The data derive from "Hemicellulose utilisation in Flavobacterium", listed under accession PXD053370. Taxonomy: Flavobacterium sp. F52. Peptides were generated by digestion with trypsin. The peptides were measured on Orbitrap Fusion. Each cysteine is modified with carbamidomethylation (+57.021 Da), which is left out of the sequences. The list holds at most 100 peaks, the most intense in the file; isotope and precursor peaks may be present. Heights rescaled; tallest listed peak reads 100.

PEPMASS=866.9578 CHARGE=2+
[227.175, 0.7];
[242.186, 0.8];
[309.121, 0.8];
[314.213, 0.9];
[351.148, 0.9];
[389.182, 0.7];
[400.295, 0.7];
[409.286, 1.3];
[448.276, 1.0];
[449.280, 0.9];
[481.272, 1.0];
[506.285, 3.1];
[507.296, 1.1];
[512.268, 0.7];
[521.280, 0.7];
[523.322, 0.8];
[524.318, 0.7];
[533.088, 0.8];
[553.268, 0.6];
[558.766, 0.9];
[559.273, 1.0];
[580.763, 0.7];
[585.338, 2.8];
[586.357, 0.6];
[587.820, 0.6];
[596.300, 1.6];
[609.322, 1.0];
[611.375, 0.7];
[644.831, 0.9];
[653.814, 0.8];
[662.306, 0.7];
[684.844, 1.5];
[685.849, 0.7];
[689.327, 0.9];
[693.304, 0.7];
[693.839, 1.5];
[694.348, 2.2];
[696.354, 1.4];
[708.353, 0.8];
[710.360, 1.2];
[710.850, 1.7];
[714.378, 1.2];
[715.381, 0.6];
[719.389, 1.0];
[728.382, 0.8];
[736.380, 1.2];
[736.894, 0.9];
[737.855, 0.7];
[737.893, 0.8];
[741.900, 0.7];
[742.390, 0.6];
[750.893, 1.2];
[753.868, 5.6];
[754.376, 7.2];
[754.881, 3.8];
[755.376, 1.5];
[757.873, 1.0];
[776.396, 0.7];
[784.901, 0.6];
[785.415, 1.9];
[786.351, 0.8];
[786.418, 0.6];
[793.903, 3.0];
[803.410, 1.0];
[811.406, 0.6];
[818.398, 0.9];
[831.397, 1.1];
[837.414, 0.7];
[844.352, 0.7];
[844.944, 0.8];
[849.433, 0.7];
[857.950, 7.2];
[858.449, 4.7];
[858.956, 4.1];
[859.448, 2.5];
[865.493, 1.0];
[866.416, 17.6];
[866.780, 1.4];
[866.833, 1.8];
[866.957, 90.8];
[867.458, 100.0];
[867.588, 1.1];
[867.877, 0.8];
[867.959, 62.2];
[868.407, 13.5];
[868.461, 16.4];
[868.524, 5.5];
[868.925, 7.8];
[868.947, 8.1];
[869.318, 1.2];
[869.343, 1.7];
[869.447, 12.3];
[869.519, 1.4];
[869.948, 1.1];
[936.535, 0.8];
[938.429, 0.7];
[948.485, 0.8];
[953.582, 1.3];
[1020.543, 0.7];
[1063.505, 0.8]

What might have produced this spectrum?
ILSIDKDYAEHTLSK
Conf.: 98%

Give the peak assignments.
p 2+ isotope (867.458); p 2+ (866.957); p 2+ 2nd isotope (867.959); p 2+ 3rd isotope (868.461); p-H2O 2+ (857.950); y13 2+ isotope (754.376); y13 2+ (753.868); p-H2O 2+ isotope (858.449); p-H2O 2+ 2nd isotope (858.956); y13 2+ 2nd isotope (754.881); b14 2+ (793.903); y5 (585.338); y7 (785.415); y10 2+ (596.300); y13 2+ 3rd isotope (755.376); b12 2+ (693.839); b12-H2O 2+ (684.844); y6-H2O (696.354); b4-H2O (409.286); y12 2+ (710.360); y6 (714.378); y4 (448.276); b3 (314.213); b8 (948.485); y11 2+ (653.814); y9 (1063.505); b2 (227.175); b5-H2O (524.318); y7 isotope (786.418); y6 isotope (715.381); b14-H2O 2+ (784.901)

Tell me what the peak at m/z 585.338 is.
For m/z 585.338, the assignment is y5: the last 5 residues (HTLSK), charge 1+.